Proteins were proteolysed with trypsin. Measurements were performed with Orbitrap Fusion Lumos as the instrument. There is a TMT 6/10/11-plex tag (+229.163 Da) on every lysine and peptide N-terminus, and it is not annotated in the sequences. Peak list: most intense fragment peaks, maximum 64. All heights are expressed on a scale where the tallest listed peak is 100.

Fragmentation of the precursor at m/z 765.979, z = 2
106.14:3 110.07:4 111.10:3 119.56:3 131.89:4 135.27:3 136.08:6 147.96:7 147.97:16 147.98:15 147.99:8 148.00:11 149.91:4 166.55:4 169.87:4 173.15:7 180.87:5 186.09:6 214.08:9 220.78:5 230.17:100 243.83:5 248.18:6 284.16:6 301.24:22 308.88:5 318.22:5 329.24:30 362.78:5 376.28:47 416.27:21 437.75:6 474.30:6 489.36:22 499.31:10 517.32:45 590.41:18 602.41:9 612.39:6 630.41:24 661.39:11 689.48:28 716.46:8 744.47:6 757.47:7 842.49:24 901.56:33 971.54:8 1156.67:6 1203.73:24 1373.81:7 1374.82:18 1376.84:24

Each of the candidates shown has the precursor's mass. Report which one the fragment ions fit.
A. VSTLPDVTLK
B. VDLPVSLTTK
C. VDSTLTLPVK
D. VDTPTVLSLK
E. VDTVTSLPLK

A. Matching the b and y ions to the spectrum gives 10 for A, 2 for B, 2 for C, 5 for D and 3 for E.

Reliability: 99%
Labelled peaks: [(230.17, "tag ion"), (301.24, "a1"), (329.24, "b1"), (376.28, "y1"), (416.27, "b2"), (489.36, "y2"), (499.31, "b3-H2O"), (517.32, "b3"), (590.41, "y3"), (602.41, "a4"), (612.39, "b4-H2O"), (630.41, "b4"), (689.48, "y4"), (757.47, "precursor-NH3++"), (842.49, "b6"), (901.56, "y6")]